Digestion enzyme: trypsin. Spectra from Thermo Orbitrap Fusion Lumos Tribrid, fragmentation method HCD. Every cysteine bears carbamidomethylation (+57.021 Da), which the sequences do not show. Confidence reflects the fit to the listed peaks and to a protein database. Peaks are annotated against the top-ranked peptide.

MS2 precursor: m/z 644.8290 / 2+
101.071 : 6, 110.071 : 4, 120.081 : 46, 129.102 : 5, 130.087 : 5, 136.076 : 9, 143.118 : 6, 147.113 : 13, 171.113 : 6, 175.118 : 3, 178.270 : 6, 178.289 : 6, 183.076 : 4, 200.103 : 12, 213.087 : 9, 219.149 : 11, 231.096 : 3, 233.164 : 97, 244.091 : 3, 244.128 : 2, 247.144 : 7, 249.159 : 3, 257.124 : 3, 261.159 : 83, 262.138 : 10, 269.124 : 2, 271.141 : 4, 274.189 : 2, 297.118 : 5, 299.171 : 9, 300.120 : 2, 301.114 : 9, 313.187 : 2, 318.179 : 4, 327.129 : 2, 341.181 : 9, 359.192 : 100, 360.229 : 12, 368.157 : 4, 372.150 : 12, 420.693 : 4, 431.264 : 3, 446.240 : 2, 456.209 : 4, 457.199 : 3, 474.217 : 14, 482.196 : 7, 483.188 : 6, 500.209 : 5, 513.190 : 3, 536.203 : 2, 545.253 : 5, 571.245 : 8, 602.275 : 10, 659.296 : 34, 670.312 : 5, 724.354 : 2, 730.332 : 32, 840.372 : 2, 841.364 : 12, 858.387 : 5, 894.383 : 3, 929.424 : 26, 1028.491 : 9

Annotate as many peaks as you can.
147.11 [y1], 262.14 [y2], 359.19 [y3], 474.22 [y4], 545.25 [y5], 602.28 [y6], 659.30 [y7], 730.33 [y8], 858.39 [y9], 929.42 [y10], 1028.49 [y11], 261.16 [b2], 360.23 [b3], 431.26 [b4], 129.10 [y1-H2O], 130.09 [y1-NH3], 244.13 [y2-H2O], 341.18 [y3-H2O], 456.21 [y4-H2O], 457.20 [y4-NH3], 840.37 [y9-H2O], 841.36 [y9-NH3], 420.69 [y9-H2O²⁺], 233.16 [a2], 143.12 [internal VA-CO], 171.11 [internal VA], 200.10 [internal AQ], 213.09 [internal DP], 219.15 [internal FV-CO], 244.09 [internal GAD], 247.14 [internal FV], 257.12 [internal QAG], 271.14 [internal AQA], 299.17 [internal VAQ], 301.11 [internal GGAD], 318.18 [internal FVA], 446.24 [internal FVAQ], 101.07 [Q immonium], 120.08 [F immonium]

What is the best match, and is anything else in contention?
LFVAQAGGADPDK - 0.99

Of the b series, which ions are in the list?
b2, b3 and b4.